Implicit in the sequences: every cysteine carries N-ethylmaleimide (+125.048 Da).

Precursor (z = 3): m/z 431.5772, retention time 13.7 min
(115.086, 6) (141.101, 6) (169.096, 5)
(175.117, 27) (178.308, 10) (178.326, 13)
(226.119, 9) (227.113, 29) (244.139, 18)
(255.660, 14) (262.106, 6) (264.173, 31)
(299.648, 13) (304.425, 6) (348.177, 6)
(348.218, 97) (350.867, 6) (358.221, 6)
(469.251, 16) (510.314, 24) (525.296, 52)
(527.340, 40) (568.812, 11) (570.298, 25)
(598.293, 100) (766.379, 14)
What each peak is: 141.10 (internal PA-CO), 169.10 (internal PA), 175.12 (y1+), 226.12 (internal PQ), 227.11 (b2-NH3+), 244.14 (b2+), 255.66 (y4-NH3++), 264.17 (y4++), 299.65 (b5++), 348.18 (b6++), 348.22 (y6++), 469.25 (b4+), 510.31 (y4-NH3+), 525.30 (y9++), 527.34 (y4+), 570.30 (a5+), 598.29 (b5+), 766.38 (b7+)
Peptide candidates:
- SRPQEPAPVRR, 99%
Calculated mass: 1291.7109 Da
Mass error: -0.9 ppm
Matched intensity: 89%
Taxon: Rhodotorula toruloides

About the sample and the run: Species in the dataset: Yarrowia lipolytica and Rhodotorula toruloides. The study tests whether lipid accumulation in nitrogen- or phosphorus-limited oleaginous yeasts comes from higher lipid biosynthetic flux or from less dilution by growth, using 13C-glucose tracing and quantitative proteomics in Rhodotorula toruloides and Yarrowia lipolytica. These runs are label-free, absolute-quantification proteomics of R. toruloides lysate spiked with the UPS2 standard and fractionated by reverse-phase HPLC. Proteolytic enzyme: trypsin. These are HCD spectra.